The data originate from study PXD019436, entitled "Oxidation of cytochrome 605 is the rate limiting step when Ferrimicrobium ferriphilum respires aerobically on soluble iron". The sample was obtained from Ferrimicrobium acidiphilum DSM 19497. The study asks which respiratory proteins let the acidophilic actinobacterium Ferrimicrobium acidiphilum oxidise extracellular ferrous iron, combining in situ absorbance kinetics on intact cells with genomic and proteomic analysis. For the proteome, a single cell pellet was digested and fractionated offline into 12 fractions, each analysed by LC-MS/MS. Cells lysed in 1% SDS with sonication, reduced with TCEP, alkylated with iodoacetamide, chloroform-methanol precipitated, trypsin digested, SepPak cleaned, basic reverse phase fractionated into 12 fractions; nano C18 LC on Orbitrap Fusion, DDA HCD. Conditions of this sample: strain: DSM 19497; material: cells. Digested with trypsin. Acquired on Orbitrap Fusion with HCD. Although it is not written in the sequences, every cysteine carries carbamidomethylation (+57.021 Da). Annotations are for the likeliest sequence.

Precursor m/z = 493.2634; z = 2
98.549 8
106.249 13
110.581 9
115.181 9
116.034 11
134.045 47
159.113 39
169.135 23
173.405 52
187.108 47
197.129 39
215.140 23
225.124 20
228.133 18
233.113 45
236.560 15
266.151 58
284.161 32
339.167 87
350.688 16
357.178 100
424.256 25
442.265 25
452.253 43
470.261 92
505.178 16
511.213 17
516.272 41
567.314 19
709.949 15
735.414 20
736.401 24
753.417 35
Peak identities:
134.045: y(1)+ +D
233.113: y(2)+ +V
516.272: y(5)+ +PVS
357.178: b(3)+ +EIN
470.261: b(4)+ +L
567.314: b(5)+ +P
753.417: b(7)+ +VS
116.034: y(1)-H2O+
225.124: b(2)-H2O+
339.167: b(3)-H2O+
452.253: b(4)-H2O+
215.140: a(2)+
442.265: a(4)+
159.113: internal VS-CO
169.135: internal PV-CO
187.108: internal VS
197.129: internal PV
228.133: internal IN
266.151: internal PVS-H2O
284.161: internal PVS
424.256: internal NLPV
Call: EINLPVSVD (0.99)
Mods: none
Formula: C43H72N10O16
Explained intensity: 80%
Bonds covered: 5 of 8
Source protein: Hypoxanthine phosphoribosyltransferase (hpt, A0A0D8FUN1)
Organism: Ferrimicrobium acidiphilum
Measured neutral mass: 984.512 Da
Cleavage: one end was not made by the enzyme